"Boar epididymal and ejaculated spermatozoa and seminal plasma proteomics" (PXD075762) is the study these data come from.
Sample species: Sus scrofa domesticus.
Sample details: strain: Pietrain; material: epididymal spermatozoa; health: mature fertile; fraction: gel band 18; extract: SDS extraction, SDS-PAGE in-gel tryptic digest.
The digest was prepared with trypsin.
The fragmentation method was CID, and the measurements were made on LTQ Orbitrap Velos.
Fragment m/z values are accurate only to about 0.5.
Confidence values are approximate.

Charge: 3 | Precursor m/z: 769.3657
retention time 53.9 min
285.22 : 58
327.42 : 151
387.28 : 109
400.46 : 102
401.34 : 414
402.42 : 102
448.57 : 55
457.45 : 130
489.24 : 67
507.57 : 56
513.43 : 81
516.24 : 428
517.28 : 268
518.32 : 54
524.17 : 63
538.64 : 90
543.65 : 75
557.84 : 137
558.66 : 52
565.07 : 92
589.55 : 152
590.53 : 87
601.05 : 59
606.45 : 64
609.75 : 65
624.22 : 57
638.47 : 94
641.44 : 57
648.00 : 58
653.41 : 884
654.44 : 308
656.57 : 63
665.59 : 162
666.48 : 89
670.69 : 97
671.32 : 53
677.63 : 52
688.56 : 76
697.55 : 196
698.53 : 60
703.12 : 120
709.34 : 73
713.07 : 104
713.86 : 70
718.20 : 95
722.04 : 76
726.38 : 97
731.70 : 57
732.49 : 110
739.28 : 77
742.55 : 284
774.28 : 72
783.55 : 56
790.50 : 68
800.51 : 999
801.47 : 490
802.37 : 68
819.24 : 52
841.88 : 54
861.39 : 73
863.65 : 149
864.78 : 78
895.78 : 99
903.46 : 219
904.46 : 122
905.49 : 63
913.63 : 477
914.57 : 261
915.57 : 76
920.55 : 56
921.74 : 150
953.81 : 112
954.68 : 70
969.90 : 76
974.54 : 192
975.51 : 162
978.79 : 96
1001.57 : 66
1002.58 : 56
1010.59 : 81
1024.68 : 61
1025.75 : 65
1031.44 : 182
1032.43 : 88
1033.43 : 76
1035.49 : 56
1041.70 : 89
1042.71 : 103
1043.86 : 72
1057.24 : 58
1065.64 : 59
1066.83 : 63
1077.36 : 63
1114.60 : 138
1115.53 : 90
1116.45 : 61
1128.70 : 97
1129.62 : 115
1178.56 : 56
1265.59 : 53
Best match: LSC(cam)RPC(cam)EAGM(ox)SQLFHDLLR
Reliability: 99%
PTMs: carbamidomethylation on C3, carbamidomethylation on C6 and oxidation on M10 | Elemental formula: C96H156N30O30S3 | Theoretical neutral mass: 2305.0766 Da | Bonds covered: 9 of 18
What each peak is: 800.51 y6+, 653.41 y5+, 801.47 y6+ M+1, 913.63 y7+, 516.24 b9++ or y4+, 401.34 y3+, 654.44 y5+ M+1, 914.57 y7+ M+1, 903.46 b7+, 697.55 b12++, 974.54 b8+, 1031.44 b9+, 327.42 y5++, 457.45 y7++, 904.46 b7+ M+1, 402.42 y3+ M+1, 895.78 y15++ or b15++, 1128.70 y9+, 638.47 y10++, 565.07 y9++ or y14+++, 1041.70 y8+, 1032.43 b9+ M+1, 1178.56 b10+, 1265.59 b11+